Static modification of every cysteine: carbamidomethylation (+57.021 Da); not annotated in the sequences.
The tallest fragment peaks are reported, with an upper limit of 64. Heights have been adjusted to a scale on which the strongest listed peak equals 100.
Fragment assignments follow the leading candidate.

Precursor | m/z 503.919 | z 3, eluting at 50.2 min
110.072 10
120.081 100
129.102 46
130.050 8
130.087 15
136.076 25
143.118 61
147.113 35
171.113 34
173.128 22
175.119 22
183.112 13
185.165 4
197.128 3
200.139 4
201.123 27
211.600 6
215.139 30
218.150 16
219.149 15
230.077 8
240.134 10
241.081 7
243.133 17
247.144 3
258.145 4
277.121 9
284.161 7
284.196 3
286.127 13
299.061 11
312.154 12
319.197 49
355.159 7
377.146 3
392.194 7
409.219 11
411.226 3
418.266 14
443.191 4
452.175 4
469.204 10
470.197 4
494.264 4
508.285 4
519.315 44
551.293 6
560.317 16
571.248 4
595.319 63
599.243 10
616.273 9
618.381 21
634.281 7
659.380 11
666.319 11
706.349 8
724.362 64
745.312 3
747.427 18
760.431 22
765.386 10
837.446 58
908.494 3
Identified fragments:
120.081	F immonium
319.197	y3
129.102	y1-H2O
519.315	y5
147.113	y1
201.123	y2-NH3
618.381	y6
747.427	y7
218.150	y2
130.087	y1-NH3
418.266	y4
240.134	b2-H2O
469.204	b4-H2O
616.273	b5-H2O
634.281	b5
355.159	b3-H2O
258.145	b2
200.139	y2-H2O
377.146	int DNF
745.312	b6-H2O
Proposed peptides:
1. EKDNFEEVTVTAK (prob. 0.99)
Calculated monoisotopic mass: 1508.7359 Da; Explained intensity: 40%; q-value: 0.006; Residues the ladder does not order: E1-K2, D3-F5

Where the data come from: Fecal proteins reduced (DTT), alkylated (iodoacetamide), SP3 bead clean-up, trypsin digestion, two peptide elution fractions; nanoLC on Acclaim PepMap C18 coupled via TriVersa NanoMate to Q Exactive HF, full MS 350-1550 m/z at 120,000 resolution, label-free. Sample details: organism: human gut metagenome; material: feces. Protein digestion was performed with trypsin. Measured on Q Exactive HF.